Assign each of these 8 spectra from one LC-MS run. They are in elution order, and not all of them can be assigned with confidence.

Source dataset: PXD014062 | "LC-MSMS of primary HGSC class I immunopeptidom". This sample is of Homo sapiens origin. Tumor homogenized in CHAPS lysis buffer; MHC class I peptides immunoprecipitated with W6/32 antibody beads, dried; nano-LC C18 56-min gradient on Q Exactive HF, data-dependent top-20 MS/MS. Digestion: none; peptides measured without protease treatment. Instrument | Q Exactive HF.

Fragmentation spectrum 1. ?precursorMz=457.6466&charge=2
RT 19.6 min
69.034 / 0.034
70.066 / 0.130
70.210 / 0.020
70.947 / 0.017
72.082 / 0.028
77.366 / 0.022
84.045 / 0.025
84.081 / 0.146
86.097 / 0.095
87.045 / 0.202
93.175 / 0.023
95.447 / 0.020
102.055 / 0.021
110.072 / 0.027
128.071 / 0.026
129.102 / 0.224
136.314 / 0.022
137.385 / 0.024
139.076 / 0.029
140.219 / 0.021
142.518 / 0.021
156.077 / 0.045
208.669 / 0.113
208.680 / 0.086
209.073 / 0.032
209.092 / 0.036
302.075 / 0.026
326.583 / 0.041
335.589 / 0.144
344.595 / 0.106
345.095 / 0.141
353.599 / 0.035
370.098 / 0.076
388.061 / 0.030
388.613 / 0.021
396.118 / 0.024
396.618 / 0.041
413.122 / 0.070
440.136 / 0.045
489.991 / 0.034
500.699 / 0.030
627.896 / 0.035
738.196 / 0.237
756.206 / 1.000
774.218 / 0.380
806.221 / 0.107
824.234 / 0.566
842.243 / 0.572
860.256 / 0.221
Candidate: TGEECDCGT
Match confidence: leaning
Assignments:
m/z 84.045: E-18 immonium
m/z 102.055: y1-18
m/z 738.196: b7
m/z 756.206: y7

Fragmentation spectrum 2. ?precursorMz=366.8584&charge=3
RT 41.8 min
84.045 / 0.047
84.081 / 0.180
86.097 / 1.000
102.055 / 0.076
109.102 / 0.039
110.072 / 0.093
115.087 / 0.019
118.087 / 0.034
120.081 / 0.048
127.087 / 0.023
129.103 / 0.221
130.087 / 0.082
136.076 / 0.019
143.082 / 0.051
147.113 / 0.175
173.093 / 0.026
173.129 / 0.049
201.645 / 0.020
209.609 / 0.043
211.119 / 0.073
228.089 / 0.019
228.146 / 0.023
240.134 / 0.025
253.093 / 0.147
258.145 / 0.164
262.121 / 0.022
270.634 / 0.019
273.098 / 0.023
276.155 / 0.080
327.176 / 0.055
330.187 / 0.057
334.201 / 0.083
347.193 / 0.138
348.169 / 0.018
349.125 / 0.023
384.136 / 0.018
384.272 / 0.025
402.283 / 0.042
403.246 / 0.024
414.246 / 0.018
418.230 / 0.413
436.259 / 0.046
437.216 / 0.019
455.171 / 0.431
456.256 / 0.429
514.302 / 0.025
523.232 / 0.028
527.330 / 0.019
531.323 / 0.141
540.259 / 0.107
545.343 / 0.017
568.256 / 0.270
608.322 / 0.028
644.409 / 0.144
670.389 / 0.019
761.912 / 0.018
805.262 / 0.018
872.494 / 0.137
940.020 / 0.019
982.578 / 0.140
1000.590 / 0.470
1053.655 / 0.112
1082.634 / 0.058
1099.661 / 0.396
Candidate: AMHDIIAAEK
Match confidence: confident
Assignments:
m/z 84.045: E-18 immonium
m/z 84.081: K-17 immonium
m/z 86.097: L/I immonium
m/z 102.055: E immonium
m/z 110.072: H immonium
m/z 115.087: int(AA-28)
m/z 129.103: y1-18
m/z 130.087: y1-17
m/z 143.082: int(AA)
m/z 147.113: y1
m/z 228.089: b4^2
m/z 253.093: int(HD)
m/z 258.145: y2-18
m/z 276.155: y2
m/z 347.193: y3
m/z 384.136: int(MHD)
m/z 418.230: y4
m/z 455.171: b4
m/z 540.259: a5
m/z 568.256: b5
Apparently also in the isolation window: ARLDLERKV, 3+, precursor 367.22. Ions: y1 118.087, b2 228.146, y3 402.283, b4 456.256, y4 531.323, y5 644.409, b8 982.578

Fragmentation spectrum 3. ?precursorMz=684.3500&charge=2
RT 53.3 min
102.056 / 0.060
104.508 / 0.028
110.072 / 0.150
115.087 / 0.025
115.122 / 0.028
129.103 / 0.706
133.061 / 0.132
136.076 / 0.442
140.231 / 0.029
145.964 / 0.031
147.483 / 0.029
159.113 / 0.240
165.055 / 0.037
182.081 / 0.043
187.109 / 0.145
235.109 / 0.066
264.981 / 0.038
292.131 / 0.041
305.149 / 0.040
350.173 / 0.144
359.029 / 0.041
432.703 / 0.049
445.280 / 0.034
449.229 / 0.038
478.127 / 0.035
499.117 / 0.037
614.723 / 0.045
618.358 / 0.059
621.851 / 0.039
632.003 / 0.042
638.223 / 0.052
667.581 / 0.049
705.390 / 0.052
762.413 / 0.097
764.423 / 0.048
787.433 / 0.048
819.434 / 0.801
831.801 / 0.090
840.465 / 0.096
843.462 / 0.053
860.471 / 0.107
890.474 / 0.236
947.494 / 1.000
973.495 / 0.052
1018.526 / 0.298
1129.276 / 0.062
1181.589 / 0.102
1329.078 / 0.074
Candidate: SVYAGAGGSGSRISV
Match confidence: confident
Assignments:
m/z 136.076: Y immonium
m/z 159.113: a2
m/z 187.109: b2
m/z 235.109: int(YA)
m/z 292.131: int(YAG)
m/z 350.173: b3
m/z 618.358: y6
m/z 705.390: y7
m/z 762.413: y8
m/z 819.434: y9
m/z 890.474: y10
m/z 947.494: y11
m/z 1018.526: y12
m/z 1181.589: y13

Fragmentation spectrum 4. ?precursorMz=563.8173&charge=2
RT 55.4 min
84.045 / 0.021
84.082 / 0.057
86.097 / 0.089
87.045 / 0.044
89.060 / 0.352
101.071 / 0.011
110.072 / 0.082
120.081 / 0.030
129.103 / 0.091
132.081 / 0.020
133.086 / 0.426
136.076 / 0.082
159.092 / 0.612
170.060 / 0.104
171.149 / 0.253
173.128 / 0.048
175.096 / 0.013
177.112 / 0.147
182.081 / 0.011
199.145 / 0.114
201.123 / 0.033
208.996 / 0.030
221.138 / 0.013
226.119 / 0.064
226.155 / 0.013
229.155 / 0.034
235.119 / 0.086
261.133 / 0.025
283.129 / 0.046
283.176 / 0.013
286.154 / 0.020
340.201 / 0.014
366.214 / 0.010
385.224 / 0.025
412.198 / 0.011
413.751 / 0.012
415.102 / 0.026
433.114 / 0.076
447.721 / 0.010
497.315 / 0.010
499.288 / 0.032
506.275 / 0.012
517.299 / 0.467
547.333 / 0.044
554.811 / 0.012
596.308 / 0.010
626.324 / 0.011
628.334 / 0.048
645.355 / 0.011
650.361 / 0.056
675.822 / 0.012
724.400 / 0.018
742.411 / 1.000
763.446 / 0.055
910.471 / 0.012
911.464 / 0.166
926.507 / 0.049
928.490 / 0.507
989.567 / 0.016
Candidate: VVWPQPATTK
Match confidence: fairly confident
Assignments:
m/z 84.045: Q-17 immonium
m/z 84.082: K-17 immonium
m/z 101.071: Q immonium
m/z 129.103: y1-18
m/z 159.092: W immonium
m/z 171.149: a2
m/z 199.145: b2
m/z 226.119: int(PQ)
m/z 286.154: int(VW)
m/z 385.224: b3
m/z 412.198: int(WPQ)
m/z 499.288: y5-18
m/z 517.299: y5
m/z 554.811: precursor-18^2
m/z 596.308: int(PQPATT)
m/z 628.334: y6-17
m/z 645.355: y6
m/z 724.400: y7-18
m/z 742.411: y7
m/z 910.471: y8-18
m/z 911.464: y8-17
m/z 928.490: y8

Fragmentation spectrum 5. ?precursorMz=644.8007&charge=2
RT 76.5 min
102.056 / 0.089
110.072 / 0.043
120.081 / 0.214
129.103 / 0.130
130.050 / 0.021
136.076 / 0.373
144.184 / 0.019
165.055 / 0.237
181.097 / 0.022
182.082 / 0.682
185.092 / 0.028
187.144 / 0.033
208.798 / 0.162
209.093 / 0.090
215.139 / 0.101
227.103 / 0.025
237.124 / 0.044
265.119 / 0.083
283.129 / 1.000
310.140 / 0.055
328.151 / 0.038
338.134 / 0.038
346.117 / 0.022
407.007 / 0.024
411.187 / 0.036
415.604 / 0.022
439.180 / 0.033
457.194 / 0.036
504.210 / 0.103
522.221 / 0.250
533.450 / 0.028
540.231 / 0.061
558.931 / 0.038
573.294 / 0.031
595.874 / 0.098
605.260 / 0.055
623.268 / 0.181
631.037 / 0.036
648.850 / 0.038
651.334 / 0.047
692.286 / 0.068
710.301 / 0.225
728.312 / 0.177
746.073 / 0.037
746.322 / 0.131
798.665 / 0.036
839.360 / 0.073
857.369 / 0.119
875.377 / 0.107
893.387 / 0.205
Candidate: EPETTTSFITY
Match confidence: confident
Assignments:
m/z 102.056: a1
m/z 120.081: F immonium
m/z 136.076: Y immonium
m/z 182.082: y1
m/z 187.144: int(IT-28)
m/z 209.093: b2-18
m/z 215.139: int(IT)
m/z 227.103: b2
m/z 265.119: y2-18
m/z 283.129: y2
m/z 328.151: a3
m/z 338.134: b3-18
m/z 439.180: b4-18
m/z 457.194: b4
m/z 540.231: b5-18
m/z 728.312: b7-18
m/z 746.322: b7
m/z 875.377: b8-18
m/z 893.387: b8

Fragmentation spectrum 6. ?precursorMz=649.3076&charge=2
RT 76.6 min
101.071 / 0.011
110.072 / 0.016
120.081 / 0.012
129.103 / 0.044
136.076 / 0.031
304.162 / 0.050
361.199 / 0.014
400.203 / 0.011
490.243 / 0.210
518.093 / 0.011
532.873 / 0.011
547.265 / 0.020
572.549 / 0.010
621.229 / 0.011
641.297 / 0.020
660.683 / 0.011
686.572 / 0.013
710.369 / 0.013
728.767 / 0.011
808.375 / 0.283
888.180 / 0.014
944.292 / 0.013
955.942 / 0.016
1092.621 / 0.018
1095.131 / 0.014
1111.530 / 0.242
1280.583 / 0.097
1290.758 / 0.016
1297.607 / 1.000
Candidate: NRQFFDERW
Match confidence: fairly confident
Assignments:
m/z 101.071: Q immonium
m/z 120.081: F immonium
m/z 361.199: y2
m/z 490.243: y3
m/z 547.265: b8^2
m/z 808.375: b6
m/z 1297.607: precursor

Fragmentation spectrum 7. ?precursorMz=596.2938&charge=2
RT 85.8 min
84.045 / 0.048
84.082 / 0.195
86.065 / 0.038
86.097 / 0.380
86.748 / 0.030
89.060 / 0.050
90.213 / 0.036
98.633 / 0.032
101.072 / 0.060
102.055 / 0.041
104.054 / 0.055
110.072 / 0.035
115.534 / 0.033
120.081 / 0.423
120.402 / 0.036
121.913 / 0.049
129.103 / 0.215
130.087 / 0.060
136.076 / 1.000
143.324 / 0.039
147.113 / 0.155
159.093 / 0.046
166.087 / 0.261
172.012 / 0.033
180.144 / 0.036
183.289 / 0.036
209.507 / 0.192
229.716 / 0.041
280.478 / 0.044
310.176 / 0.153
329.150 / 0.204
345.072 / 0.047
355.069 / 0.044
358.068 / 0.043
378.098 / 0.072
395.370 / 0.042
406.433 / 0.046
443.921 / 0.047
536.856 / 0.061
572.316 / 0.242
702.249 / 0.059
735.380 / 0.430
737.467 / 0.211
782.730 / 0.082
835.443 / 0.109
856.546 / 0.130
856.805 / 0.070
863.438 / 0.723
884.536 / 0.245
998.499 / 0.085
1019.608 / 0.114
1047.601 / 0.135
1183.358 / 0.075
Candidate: TRNSLYQYF
Match confidence: confident
Assignments:
m/z 84.045: Q-17 immonium
m/z 86.097: L/I immonium
m/z 101.072: Q immonium
m/z 120.081: F immonium
m/z 136.076: Y immonium
m/z 166.087: y1
m/z 329.150: y2
m/z 572.316: b5
m/z 735.380: b6
m/z 835.443: a7
m/z 863.438: b7

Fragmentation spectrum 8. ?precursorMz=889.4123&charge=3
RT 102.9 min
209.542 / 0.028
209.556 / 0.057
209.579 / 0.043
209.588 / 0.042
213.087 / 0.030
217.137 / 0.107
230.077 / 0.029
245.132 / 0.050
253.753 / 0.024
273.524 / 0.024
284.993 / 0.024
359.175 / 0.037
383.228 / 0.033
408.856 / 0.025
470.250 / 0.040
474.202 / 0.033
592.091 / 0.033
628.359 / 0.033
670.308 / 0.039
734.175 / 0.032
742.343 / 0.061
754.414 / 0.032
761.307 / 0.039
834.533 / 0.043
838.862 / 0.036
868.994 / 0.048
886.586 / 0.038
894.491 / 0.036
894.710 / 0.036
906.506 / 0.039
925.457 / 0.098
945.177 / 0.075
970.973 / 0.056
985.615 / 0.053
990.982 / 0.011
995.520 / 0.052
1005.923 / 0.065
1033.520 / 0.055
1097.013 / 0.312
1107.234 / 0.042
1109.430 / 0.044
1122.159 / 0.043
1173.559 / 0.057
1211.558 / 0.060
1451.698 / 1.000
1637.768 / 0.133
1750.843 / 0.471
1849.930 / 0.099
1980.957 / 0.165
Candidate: MLNDPDMVLADPATEDTFRMDRL
Match confidence: fairly confident
Assignments:
m/z 213.087: int(DP)
m/z 217.137: a2
m/z 230.077: int(ND)
m/z 245.132: b2
m/z 359.175: b3
m/z 474.202: b4
m/z 925.457: y16^2
m/z 990.982: y17^2
m/z 1097.013: y19^2
m/z 1211.558: y21^2
m/z 1451.698: y12
m/z 1637.768: y14
m/z 1750.843: y15
m/z 1849.930: y16
m/z 1980.957: y17